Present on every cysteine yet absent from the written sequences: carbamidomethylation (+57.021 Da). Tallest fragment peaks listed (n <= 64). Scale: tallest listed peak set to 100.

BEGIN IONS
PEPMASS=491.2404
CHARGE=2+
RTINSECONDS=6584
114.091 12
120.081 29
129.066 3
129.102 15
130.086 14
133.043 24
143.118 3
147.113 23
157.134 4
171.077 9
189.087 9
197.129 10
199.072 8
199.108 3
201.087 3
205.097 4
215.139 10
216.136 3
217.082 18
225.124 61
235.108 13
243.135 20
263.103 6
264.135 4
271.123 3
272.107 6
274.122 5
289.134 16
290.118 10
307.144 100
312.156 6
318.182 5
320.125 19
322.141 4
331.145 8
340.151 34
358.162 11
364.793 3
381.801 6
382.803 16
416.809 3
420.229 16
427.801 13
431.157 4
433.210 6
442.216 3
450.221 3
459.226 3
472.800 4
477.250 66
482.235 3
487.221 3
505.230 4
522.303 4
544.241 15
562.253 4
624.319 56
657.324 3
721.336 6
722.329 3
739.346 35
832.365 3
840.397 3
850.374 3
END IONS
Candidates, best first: {"[Formyl]-ITDFGLCK": "80%", "IT[Formyl]DFGLCK": "5%"}
Same sequence; the site is what is uncertain.
Measured neutral mass: 980.466 Da
Peak labels for the leading candidate: a_1+ = 114.091, Imm-F = 120.081, y_1-H2O+ = 129.102, y_1-NH3+ = 130.086, Imm-C(cam) = 133.043, y_1+ = 147.113, TD-CO internal = 189.087, TD-H2O internal = 199.072, FG internal = 205.097, a_2+ = 215.139, TD internal = 217.082, b_2-H2O+ = 225.124, DF-CO internal = 235.108, b_2+ = 243.135, DF internal = 263.103, LC internal = 274.122, y_2-H2O+ = 289.134, y_2-NH3+ = 290.118, y_2+ = 307.144, FGL internal = 318.182, DFG internal = 320.125, GLC internal = 331.145, b_3-H2O+ = 340.151, b_3+ = 358.162, y_3+ = 420.229, DFGL internal = 433.210, y_4+ = 477.250, precursor-H2O++ = 482.235, b_4-H2O+ = 487.221, b_4+ = 505.230, b_5-H2O+ = 544.241, b_5+ = 562.253, y_5+ = 624.319, b_6-H2O+ = 657.324, y_6-H2O+ = 721.336, y_6+ = 739.346, y_7+ = 840.397

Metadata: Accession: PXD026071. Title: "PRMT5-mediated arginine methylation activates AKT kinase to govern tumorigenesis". Organism(s): Homo sapiens. Sample details: strain: HEK293T; material: cells; genotype: HA-AKT1 overexpression; time: 48 h post transfection; extract: HA immunoprecipitation, AKT1 gel band. The peptides result from digestion with trypsin. These are HCD spectra acquired on Orbitrap Fusion Lumos.